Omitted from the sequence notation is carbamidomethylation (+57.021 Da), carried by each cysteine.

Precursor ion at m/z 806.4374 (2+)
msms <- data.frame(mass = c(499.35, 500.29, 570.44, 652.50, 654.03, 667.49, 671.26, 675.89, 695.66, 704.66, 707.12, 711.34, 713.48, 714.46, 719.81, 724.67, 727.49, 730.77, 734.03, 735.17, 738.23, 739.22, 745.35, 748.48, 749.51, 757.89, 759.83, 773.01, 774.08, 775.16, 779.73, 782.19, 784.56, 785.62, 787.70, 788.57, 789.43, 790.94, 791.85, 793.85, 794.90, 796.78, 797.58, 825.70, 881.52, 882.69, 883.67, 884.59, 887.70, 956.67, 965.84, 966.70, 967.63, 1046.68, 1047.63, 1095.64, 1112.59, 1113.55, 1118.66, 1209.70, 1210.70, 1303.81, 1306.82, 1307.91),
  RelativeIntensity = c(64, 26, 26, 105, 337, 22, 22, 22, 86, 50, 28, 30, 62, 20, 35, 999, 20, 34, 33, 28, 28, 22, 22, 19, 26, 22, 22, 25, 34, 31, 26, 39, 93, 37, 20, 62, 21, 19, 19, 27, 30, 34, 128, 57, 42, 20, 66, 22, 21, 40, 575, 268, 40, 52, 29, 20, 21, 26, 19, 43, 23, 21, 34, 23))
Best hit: FGTPYYVAPEVLKK (99%)
Mods: none; Molecular formula: C79H118N16O20; Precursor mass error: -6.6 ppm; Intensity explained: 27%; Backbone bonds with an ion: 6 of 13; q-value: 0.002; Protein's organism: Chlamydomonas reinhardtii; Neutral mass: 1610.860 Da; Stretches of unproven order: F1-T3, P9-K14
Peak labels:
y11++	654.03
y12-H2O++	695.66
b6-H2O+	711.34
y6+	713.48
y6+ isotope	714.46
y7+	784.56
y7+ isotope	785.62
parent-H2O++	797.58
b8-H2O+	881.52
b8-H2O+ isotope	882.69
y8+	883.67
y8+ isotope	884.59
y9+	1046.68
y9+ isotope	1047.63
y10+	1209.70
y10+ isotope	1210.70
y11+	1306.82
y11+ isotope	1307.91

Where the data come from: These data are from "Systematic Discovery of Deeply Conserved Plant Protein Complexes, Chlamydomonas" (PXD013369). Sample origin: Chlamydomonas reinhardtii. Sample details: run type: fraction series; strain: UTEX 2337 (cell wall-less); material: whole cells; extract: nuclear extract (CelLytic PN kit); method: size exclusion fractionation (BioSep-SEC-s4000), Orbitrap Fusion; fraction: 34. Proteins were subjected to digestion with trypsin. The fragment scans are low resolution (about ±0.5 m/z).